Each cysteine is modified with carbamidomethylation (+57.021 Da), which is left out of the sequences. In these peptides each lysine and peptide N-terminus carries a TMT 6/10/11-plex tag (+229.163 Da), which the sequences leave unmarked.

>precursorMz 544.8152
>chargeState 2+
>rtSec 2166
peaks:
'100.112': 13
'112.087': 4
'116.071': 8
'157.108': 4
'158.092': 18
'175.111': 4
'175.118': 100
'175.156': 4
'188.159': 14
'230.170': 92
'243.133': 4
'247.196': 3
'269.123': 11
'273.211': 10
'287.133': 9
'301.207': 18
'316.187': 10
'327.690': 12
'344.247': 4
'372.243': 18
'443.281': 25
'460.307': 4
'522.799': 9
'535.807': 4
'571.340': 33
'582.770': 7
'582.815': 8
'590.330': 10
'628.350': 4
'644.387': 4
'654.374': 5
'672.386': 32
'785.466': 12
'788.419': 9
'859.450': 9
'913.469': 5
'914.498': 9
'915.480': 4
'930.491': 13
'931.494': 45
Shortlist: {"AAAQTLER": 0.99}
Elemental formula: C43[13C]4H82N13[15N]O15
Calculated mass: 1087.6189 Da
Backbone bonds with an ion: 7 of 7
From protein: Purine nucleoside phosphorylase (Pnp, P23492)
Location: 266-273
Species: Mus musculus
Annotated peaks: y1 (175.118); y7 (788.419); b1 (301.207); b2 (372.243); b3 (443.281); b4 (571.340); b5 (672.386); b6 (785.466); y1-H2O (157.108); y1-NH3 (158.092); y2-NH3 (287.133); b5-H2O (654.374); a1 (273.211); a2 (344.247); a5 (644.387); parent-H2O 2+ (535.807); int(LE) (243.133); immonium R-NH3 (112.087); cleaved tag (230.170)

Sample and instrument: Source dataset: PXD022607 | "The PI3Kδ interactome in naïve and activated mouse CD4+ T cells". Sample source (organism): Mus musculus. Protease: trypsin. Acquired on Q Exactive Plus with HCD.